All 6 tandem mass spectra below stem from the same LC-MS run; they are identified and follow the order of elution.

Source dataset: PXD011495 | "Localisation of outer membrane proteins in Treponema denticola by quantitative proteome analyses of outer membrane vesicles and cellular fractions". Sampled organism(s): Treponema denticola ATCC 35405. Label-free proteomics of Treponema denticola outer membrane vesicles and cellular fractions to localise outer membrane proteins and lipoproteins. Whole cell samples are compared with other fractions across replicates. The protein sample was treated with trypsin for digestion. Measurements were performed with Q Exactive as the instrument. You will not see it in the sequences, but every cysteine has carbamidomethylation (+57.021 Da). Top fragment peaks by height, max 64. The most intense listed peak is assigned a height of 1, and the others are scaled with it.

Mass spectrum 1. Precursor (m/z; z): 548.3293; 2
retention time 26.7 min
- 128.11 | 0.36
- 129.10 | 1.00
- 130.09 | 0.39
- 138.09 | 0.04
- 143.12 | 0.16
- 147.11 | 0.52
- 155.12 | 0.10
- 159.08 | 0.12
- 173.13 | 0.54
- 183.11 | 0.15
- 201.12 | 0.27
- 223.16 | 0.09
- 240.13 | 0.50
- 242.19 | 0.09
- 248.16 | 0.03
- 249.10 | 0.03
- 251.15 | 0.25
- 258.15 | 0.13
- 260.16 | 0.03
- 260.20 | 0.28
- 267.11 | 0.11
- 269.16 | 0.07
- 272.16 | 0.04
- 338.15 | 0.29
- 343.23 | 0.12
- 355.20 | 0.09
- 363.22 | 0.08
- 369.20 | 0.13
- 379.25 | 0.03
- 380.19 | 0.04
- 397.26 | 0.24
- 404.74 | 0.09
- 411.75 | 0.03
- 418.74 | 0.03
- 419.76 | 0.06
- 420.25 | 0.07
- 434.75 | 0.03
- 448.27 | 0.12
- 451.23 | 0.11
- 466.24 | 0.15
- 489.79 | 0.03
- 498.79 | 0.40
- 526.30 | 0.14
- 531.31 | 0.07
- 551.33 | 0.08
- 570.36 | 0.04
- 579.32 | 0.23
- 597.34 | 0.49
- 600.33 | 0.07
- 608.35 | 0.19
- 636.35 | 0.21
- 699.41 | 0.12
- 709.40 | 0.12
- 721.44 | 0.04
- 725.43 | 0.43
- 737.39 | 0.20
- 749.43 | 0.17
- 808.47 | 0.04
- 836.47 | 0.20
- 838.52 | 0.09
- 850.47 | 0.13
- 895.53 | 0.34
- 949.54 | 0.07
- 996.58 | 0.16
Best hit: VTGLKAEHLK
Chance of being right: 99%
Mods: none
Chemical formula: C49H86N14O14
Order taken from the database: none
Annotated peaks: y1-H2O 129.10, a2 173.13, y1 147.11, b3-H2O 240.13, y5 597.34, y6 725.43, y9 2+ 498.79, y1-NH3 130.09, y8 895.53, internal-AEH 338.15, y2 260.20, b2 201.12, internal-HL 251.15, y3 397.26, y5-H2O 579.32, b8 836.47, y9 996.58, b2-H2O 183.11, internal-KAEH 466.24, y4 526.30, b3 258.15, y8 2+ 448.27, b7 699.41, internal-TG 159.08, internal-AEHL 451.23, internal-EH 267.11, y2-H2O 242.19, y7 838.52, internal-HL-CO 223.16, y6 2+ 363.22, b9 949.54, y7 2+ 419.76, internal-EHL 380.19, b6 570.36, internal-TGL 272.16, a8 808.47, y3-H2O 379.25, internal-EH-H2O 249.10, y9-H2O 2+ 489.79, b8 2+ 418.74

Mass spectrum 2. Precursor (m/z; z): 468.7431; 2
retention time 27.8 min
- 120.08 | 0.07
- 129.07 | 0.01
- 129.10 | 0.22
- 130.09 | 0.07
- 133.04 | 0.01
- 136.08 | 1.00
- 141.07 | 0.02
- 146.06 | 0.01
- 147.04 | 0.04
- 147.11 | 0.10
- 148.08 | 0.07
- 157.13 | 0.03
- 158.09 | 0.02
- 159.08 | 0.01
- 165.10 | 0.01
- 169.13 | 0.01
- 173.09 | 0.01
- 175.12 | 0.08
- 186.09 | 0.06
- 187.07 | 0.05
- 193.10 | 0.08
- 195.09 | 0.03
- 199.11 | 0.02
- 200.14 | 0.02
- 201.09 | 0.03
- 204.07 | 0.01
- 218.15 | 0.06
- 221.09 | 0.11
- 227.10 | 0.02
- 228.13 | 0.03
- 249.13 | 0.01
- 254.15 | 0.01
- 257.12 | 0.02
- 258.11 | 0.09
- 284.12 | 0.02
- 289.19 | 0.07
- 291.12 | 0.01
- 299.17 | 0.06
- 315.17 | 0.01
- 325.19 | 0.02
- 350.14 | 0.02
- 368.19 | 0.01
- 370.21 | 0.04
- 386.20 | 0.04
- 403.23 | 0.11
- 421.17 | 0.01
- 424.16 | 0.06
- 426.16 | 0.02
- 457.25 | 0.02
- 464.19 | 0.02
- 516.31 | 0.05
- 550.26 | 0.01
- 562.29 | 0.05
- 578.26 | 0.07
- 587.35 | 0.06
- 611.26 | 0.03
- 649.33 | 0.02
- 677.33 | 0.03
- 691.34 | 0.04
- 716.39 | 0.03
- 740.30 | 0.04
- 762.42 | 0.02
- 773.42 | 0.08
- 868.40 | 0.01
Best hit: YGEAINAAK
Chance of being right: 99%
Mods: none
Chemical formula: C41H65N11O14
Order taken from the database: none
Annotated peaks: Y immonium 136.08, y1-H2O 129.10, b2 221.09, y4 403.23, y1 147.11, internal-GEA 258.11, y8 773.42, a2 193.10, y1-NH3 130.09, y3 289.19, internal-AIN 299.17, y2 218.15, y6 587.35, internal-NA 186.09, y5 516.31, internal-GE 187.07, internal-AINA 370.21, y4-NH3 386.20, y7 716.39, internal-IN 228.13, internal-EA 201.09, internal-NAA 257.12, internal-NA-CO 158.09, b3 350.14, y2-H2O 200.14, internal-EA-CO 173.09, internal-GE-CO 159.08, b4 421.17
Probable co-eluting peptide: HGNDIKEFCER (3+, m/z 468.88): y1 175.12, b2 195.09, b4 424.16, y3 464.19, y4 611.26, y5 740.30, y6 868.40

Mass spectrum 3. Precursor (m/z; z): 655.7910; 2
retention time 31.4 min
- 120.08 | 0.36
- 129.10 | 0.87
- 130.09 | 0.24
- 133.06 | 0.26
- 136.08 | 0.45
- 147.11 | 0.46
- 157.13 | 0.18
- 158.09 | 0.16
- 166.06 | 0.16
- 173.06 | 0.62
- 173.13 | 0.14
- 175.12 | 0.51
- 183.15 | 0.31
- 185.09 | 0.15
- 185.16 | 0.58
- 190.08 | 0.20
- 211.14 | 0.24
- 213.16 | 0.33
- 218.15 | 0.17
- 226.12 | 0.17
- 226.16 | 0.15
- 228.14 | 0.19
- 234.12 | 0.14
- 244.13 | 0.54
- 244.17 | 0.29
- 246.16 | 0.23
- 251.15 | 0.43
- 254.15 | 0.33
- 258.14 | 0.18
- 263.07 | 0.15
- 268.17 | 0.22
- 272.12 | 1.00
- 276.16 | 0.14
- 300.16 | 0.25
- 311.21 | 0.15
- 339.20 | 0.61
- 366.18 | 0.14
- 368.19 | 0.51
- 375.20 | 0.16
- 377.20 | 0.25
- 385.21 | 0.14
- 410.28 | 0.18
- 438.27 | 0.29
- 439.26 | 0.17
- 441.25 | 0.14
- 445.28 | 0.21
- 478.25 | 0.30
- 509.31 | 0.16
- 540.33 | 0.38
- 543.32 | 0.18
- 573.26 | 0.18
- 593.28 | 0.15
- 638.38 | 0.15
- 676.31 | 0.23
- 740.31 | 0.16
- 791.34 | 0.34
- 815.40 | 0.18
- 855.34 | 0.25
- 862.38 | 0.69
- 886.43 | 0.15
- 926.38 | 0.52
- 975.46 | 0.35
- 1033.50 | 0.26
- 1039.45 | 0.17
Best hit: DGVIADM(ox)DTTEK
Chance of being right: 99%
Mods: oxidation on M7
Chemical formula: C52H87N13O24S
Order taken from the database: D1-G2
Annotated peaks: b3 272.12, y1-H2O 129.10, y8-CH4SO 862.38, b2 173.06, a3 244.13, y8 926.38, y1 147.11, y9-CH4SO 975.46, y7-CH4SO 791.34, y4 478.25, y7 855.34, internal-IAD 300.16, y3 377.20, y1-NH3 130.09, y6-CH4SO 676.31, y2-H2O 258.14, y9 1039.45, y6 740.31, y5 593.28, b4 385.21, y2 276.16

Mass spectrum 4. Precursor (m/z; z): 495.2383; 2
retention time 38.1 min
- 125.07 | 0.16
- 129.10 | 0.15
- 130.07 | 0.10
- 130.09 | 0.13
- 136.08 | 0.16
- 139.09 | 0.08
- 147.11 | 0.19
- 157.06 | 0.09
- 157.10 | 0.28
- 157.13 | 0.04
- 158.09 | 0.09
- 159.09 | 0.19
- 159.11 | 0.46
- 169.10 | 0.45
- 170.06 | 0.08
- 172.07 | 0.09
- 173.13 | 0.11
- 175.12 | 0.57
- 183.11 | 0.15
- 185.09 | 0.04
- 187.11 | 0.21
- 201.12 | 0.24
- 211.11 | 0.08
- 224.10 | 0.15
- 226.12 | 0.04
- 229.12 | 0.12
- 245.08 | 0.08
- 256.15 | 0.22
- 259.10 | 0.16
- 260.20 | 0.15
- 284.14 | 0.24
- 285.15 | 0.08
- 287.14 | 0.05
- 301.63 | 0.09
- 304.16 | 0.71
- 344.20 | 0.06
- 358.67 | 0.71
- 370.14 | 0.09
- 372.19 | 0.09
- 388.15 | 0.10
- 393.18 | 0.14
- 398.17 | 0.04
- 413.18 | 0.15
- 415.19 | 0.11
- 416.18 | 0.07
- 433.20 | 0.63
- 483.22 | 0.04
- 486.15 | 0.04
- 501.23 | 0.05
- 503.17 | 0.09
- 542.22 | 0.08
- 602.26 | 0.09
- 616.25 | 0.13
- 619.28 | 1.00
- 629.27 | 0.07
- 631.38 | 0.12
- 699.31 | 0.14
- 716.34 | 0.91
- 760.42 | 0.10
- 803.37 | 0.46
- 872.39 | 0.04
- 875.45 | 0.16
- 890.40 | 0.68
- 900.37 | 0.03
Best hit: VSSPWEER
Chance of being right: 99%
Mods: none
Chemical formula: C43H64N12O15
Order taken from the database: none
Annotated peaks: y4 619.28, y5 716.34, y2 304.16, y5 2+ 358.67, y7 890.40, y3 433.20, y1 175.12, y6 803.37, a2 159.11, b2-H2O 169.10, internal-SP-CO 157.10, internal-PW 284.14, b2 187.11, W immonium 159.09, internal-PWE 413.18, y6-H2O 2+ 393.18, y5-NH3 699.31, y3-H2O 415.19, y4-NH3 2+ 301.63, y1-NH3 158.09, y4-NH3 602.26, internal-PWEE 542.22, y3-NH3 416.18, y2-NH3 287.14, internal-SP 185.09, y7-H2O 872.39
Probable co-eluting peptide: IDESGNIIK (2+, m/z 494.77): y1 147.11, b2 229.12, y2 260.20, b6 616.25, y6 631.38, y7 760.42, y8 875.45

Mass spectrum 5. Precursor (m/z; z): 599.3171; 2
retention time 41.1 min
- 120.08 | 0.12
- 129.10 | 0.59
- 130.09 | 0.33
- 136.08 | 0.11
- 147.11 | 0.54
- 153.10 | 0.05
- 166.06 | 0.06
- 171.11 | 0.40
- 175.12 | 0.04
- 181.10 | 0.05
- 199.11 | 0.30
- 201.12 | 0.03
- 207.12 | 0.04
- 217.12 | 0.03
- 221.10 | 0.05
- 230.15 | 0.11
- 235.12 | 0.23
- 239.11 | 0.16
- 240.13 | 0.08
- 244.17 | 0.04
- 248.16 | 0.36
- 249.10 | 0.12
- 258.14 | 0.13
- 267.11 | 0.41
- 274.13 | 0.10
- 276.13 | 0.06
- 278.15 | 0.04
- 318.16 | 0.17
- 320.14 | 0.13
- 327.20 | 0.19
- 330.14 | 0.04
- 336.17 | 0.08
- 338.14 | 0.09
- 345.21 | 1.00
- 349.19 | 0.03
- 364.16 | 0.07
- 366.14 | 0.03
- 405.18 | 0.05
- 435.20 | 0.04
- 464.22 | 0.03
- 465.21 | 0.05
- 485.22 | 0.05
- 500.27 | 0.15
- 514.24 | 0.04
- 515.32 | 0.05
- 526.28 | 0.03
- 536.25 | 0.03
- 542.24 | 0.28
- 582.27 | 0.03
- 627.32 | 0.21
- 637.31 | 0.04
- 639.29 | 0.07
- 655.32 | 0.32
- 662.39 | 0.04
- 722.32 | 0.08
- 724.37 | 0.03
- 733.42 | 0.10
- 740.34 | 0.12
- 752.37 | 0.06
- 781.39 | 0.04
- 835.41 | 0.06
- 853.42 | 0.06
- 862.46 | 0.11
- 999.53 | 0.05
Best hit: TPHEAFGIPTK
Chance of being right: 99%
Mods: none
Chemical formula: C55H84N14O16
Order taken from the database: T1-P2
Annotated peaks: y3 345.21, y1-H2O 129.10, y1 147.11, internal-HE 267.11, a2 171.11, y2 248.16, y1-NH3 130.09, b2 199.11, internal-PH 235.12, y3-H2O 327.20, b3-H2O 318.16, internal-HE-CO 239.11, y9 2+ 500.27, internal-HEA-H2O 320.14, F immonium 120.08, b7 740.34, internal-HE-H2O 249.10, y8 862.46, y2-H2O 230.15, y7 733.42, internal-HEA 338.14, b3 336.17, b7-H2O 722.32, internal-PHEAFG 639.29, internal-PHE 364.16, b8-H2O 835.41, internal-AFG 276.13, b8 853.42, b2-H2O 181.10, b4 465.21, internal-EAFG 405.18, internal-HEAF 485.22, y5 515.32, y9 999.53, y6 662.39, internal-PH-CO 207.12, internal-PHEA 435.20, b5 536.25, internal-PHEAF 582.27

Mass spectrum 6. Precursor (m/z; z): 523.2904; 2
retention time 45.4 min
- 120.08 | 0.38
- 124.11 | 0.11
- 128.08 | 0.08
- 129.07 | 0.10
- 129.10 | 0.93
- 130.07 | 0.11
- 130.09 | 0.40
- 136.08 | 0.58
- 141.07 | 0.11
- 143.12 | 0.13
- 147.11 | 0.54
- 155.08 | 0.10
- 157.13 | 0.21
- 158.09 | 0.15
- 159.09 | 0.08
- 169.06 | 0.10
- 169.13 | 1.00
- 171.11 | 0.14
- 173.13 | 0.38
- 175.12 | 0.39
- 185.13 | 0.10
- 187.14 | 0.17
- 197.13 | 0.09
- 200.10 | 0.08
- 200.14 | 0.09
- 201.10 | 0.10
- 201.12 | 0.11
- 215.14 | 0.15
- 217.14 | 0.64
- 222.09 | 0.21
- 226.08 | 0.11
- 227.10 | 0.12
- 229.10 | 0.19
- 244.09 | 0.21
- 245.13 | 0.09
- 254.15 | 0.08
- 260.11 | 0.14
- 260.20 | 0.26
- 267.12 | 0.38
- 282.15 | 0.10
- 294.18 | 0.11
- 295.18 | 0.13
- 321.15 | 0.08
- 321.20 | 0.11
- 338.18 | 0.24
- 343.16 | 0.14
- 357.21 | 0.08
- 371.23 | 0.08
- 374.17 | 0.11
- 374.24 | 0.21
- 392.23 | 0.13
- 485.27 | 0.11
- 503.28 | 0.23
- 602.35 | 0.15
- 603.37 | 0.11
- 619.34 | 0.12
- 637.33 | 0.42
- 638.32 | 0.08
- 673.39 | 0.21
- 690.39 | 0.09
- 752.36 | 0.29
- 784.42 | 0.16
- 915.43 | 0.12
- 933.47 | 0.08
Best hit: IMQAVENLK
Chance of being right: 99%
Mods: none
Chemical formula: C45H80N12O14S
Order taken from the database: I1-M2
Annotated peaks: y1-H2O 129.10, a2 217.14, y1 147.11, y1-NH3 130.09, y2 260.20, y4 503.28, y3 374.24, y6 673.39, y7-NH3 784.42, y5 602.35, internal-VEN 343.16, y4-H2O 485.27, b2 245.13, y3-NH3 357.21